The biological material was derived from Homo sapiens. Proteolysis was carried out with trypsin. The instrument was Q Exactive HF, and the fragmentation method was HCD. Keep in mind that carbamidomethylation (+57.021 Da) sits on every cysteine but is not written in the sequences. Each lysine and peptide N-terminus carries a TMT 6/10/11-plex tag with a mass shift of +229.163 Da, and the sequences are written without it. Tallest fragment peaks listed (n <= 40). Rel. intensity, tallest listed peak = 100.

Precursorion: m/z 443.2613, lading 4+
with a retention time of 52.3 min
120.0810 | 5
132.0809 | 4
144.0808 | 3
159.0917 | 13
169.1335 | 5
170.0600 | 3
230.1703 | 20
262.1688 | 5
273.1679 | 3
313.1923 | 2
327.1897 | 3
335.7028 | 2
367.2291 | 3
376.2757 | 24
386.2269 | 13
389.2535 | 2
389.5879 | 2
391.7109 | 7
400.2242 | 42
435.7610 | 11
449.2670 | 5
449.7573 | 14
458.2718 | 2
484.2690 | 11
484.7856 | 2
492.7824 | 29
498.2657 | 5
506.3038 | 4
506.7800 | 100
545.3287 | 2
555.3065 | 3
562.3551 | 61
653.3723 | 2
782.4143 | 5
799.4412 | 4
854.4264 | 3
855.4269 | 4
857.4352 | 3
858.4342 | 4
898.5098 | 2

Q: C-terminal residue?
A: Residue: lysine (K).

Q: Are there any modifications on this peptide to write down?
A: No, nothing to report.

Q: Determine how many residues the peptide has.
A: Residue count: 10.

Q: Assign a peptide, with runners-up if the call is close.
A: HRFEVNPVWK
Probability: 99%

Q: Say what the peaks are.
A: 120.0810 [immonium F], 159.0917 [immonium W], 230.1703 [whole tag], 262.1688 [b2^2+], 273.1679 [y2-NH3^2+], 327.1897 [b3-NH3^2+], 335.7028 [b3^2+], 367.2291 [b1], 376.2757 [y1], 391.7109 [b4-NH3^2+], 400.2242 [b4^2+], 449.7573 [b5^2+], 498.2657 [b6-NH3^2+], 506.3038 [b2-NH3], 506.7800 [b6^2+], 545.3287 [y2-NH3], 555.3065 [b7^2+], 562.3551 [y2], 653.3723 [b3-NH3], 782.4143 [b4-NH3], 799.4412 [b4], 898.5098 [b5]